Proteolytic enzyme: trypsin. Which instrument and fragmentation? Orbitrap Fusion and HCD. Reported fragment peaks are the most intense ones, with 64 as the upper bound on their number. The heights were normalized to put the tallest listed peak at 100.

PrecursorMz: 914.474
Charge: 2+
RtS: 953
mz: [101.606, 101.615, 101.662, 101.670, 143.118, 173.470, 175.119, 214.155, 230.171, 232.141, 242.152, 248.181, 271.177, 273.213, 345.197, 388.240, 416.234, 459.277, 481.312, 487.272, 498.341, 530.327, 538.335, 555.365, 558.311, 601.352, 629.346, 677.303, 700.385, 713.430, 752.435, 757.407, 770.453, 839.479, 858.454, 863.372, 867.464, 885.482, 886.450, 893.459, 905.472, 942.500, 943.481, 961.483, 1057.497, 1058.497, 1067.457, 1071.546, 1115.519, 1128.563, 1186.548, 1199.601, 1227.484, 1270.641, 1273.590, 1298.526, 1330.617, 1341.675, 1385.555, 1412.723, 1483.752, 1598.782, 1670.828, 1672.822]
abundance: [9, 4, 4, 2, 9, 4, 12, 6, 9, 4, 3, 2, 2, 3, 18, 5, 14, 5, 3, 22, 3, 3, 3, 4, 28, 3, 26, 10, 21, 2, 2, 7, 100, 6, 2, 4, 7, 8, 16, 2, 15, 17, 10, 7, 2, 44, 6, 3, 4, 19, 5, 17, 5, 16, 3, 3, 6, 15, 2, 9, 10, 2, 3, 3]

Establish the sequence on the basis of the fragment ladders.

A precursor at m/z 914.474 with charge 2+ means a neutral mass of 1826.933 Da.

y fragments, read from the C-terminus, starting with one water and one proton (19.018):
y1 175.119: +156.101 = R
y? 498.341: +323.222 = a gap, not read here
y? 555.365: +57.024 = G
y? 713.430: +158.065 = a gap that could be A + S, or G + T
y? 770.453: +57.023 = G
y? 885.482: +115.029 = possibly D
y? 942.500: +57.018 = G
y? 1071.546: +129.046 = E
y? 1128.563: +57.017 = G
y? 1199.601: +71.038 = A
y? 1270.641: +71.040 = A
y? 1341.675: +71.034 = A
y? 1412.723: +71.048 = A
y? 1483.752: +71.029 = A
Whole peptide (MH+) minus the last y ion: 344.19 = D with the terminal +229.16

b ions, from the N-terminus, starting at a proton (1.007):
b1 345.197: +344.190 = D with the terminal +229.16
b2 416.234: +71.037 = A
b3 487.272: +71.038 = A
b4 558.311: +71.039 = A
b5 629.346: +71.035 = A
b6 700.385: +71.039 = A
b7 757.407: +57.022 = G
b8 886.450: +129.043 = E
b10 1058.497: +172.047 = a gap that could be D + G
b11 1115.519: +57.022 = G
b12 1186.548: +71.029 = A
b13 1273.590: +87.042 = S
b14 1330.617: +57.027 = G

Partial sequence: (+229.16)-DAAAAAGEG[gap 115.029]GASG[gap 323.222]R.

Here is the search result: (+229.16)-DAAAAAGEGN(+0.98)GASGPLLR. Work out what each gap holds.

Gap 115.029 -> N(+0.98) (115.027)
Gap 323.222 -> PLL (323.221)
Its calculated mass is 1826.933 Da, and the precursor gives 1826.933.

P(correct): 99%
Peak identities: 175.119 -> y1+, 498.341 -> y4+, 555.365 -> y5+, 713.430 -> y7+, 770.453 -> y8+, 885.482 -> y9+, 942.500 -> y10+, 1071.546 -> y11+, 1128.563 -> y12+, 1199.601 -> y13+, 1270.641 -> y14+, 1341.675 -> y15+, 1412.723 -> y16+, 1483.752 -> y17+, 345.197 -> b1+, 416.234 -> b2+, 487.272 -> b3+, 558.311 -> b4+, 629.346 -> b5+, 700.385 -> b6+, 757.407 -> b7+, 886.450 -> b8+, 1058.497 -> b10+, 1115.519 -> b11+, 1186.548 -> b12+, 1273.590 -> b13+, 1330.617 -> b14+, 271.177 -> y2-NH3+, 481.312 -> y4-NH3+, 538.335 -> y5-NH3+, 752.435 -> y8-H2O+, 867.464 -> y9-H2O+, 388.240 -> a2+, 459.277 -> a3+, 601.352 -> a5+, 858.454 -> a8+, 905.472 -> p-H2O++, 230.171 -> intact tag